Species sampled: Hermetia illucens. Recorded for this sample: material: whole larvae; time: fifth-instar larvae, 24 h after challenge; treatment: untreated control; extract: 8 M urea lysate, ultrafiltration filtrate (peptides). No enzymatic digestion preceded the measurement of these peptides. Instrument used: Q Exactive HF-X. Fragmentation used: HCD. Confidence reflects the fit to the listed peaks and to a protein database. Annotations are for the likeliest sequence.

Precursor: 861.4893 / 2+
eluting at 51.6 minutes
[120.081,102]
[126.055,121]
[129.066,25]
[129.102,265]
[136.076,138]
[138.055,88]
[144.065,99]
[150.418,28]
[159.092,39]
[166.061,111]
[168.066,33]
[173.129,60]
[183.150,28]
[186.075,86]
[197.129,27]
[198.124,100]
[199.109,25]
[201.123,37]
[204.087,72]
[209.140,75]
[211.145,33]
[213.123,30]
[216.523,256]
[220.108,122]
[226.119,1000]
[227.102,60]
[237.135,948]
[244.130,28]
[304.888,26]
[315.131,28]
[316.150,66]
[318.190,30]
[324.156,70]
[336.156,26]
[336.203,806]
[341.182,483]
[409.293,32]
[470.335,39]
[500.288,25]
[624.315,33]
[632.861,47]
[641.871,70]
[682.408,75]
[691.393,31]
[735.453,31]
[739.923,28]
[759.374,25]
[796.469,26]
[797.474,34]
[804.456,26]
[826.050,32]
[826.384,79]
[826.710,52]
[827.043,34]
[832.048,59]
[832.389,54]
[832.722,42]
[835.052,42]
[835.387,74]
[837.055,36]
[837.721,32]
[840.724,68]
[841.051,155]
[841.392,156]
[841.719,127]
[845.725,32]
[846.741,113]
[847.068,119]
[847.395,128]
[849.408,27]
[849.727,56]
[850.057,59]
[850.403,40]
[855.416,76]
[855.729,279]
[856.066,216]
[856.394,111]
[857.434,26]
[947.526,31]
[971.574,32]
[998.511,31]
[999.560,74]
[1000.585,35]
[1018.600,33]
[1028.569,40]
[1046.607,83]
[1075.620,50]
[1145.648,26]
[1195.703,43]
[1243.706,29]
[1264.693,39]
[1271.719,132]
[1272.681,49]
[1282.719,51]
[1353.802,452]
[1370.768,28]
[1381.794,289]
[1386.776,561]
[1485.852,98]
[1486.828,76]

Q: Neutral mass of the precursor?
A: Multiplying (m/z − 1.00728) by 2 gives a neutral mass of 1720.964 Da.

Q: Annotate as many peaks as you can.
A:
y2 +QP: 244.130
y3 +P: 341.182
y10: 1075.620
y13 +PVD: 1386.776
y14 +V: 1485.852
b2 +VH: 237.135
b3 +V: 336.203
b9: 999.560
b9++: 500.288
b11 +PV: 1195.703
b12 +S: 1282.719
b12++: 641.871
b13 +V: 1381.794
b13++: 691.393
b14++ +P: 739.923
y2-H2O: 226.119
y2-NH3: 227.102
y3-NH3: 324.156
y8-H2O: 804.456
y12-H2O: 1271.719
y12-NH3: 1272.681
b3-H2O: 318.190
b12-H2O: 1264.693
b12-H2O++: 632.861
b13-H2O++: 682.408
a2: 209.140
a9: 971.574
a13: 1353.802

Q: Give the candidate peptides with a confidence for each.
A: VHVPVDRPVPVSVPQP
Confidence: confident, 99%

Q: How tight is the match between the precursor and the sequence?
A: The theoretical value, m/z 861.4885, yields a relative error of +0.9 ppm.

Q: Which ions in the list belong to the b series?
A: b2, b3, b9, b11, b12, b13 and b14.

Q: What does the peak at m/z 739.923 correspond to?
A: That's b14++ at m/z 739.923, in other words the first 14 residues (VHVPVDRPVPVSVP), charge 2+.

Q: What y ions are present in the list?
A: y2, y3, y10, y13 and y14.